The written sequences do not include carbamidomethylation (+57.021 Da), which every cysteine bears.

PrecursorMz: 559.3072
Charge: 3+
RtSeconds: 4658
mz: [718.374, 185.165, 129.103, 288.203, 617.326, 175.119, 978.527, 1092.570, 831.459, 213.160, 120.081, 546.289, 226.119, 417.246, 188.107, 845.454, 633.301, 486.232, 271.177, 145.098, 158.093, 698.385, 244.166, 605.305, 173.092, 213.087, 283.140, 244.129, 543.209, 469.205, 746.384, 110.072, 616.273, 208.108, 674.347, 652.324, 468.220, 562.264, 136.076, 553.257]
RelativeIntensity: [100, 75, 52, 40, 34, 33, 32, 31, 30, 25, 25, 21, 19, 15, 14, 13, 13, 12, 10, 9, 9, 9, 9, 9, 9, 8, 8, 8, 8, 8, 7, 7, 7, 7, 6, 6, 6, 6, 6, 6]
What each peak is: 175.119 y1, 288.203 y2, 417.246 y3, 546.289 y4, 617.326 y5, 718.374 y6, 831.459 y7, 978.527 y8, 1092.570 y9, 213.160 b2, 698.385 b7, 845.454 b8, 158.093 y1-NH3, 271.177 y2-NH3, 185.165 a2, 145.098 internal TA-CO, 173.092 internal TA, 244.129 internal DK, 120.081 imm(F)
Top hit: VLAGDKNFITAEELR (firm, 99%)
Calculated mass: 1674.8941 Da
Mass error: +3.4 ppm
Explained intensity: 70%
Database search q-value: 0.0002
Protein match: Alpha-actinin-4 (Actn4, P57780)
Species: Mus musculus
Residues whose order the peaks leave open: V1-L2, A3-K6

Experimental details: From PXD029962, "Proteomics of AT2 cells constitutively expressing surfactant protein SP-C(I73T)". The analysed material came from Mus musculus. Experimental condition: strain: C57BL/6J; material: isolated lung alveolar type 2 cells; genotype: Sftpc I73T knock-in with Emc3 deletion in AT2 cells (I73T/CreERT;Emc3 flox/flox). Peptides were generated by digestion with trypsin. Which instrument and fragmentation? Q Exactive HF and HCD.